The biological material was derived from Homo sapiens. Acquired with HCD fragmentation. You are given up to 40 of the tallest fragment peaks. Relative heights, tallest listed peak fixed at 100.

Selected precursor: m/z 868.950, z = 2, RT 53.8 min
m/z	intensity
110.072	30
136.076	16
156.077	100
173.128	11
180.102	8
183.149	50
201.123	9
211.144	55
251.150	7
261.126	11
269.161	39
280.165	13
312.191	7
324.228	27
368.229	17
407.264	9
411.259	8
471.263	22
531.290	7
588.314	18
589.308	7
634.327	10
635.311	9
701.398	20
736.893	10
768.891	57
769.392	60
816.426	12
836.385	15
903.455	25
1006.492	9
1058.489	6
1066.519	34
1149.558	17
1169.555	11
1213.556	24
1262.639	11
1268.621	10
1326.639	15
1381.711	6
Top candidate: VTPLLM(+15.99)YSDLGYVIH, 0.99
Mods: oxidation on M6; Molecular formula: C81H125N17O23S; Theoretical neutral mass: 1735.8855 Da; Explained intensity: 89%; Backbone bonds with an ion: 12 of 14; Source protein: Ectonucleotide pyrophosphatase/phosphodiesterase family member 7 (ENPP7, Q6UWV6); Protein positions: 327-341; Organism: Homo sapiens; Neutral mass: 1735.885 Da; Order not fixed by the main ion series: V1-T2, P3-L4
Peaks accounted for:
ion	m/z
imm. H	110.07
imm. Y	136.08
y1	156.08
a2	173.13
internal-PL-CO	183.15
b2	201.12
internal-PL	211.14
y2-H2O	251.15
internal-LM(+15.99)	261.13
y2	269.16
b3-H2O	280.17
internal-TPL	312.19
internal-PLL	324.23
y3	368.23
b4	411.26
internal-PLLM(+15.99)	471.26
y4	531.29
y5	588.31
internal-PLLM(+15.99)Y	634.33
y6	701.40
y13-CH4SO^2	736.89
y13^2	768.89
y13^2 13C	769.39
y7	816.43
y8	903.46
y9	1066.52
y10-CH4SO	1149.56
y10	1213.56
y11-CH4SO	1262.64
y11	1326.64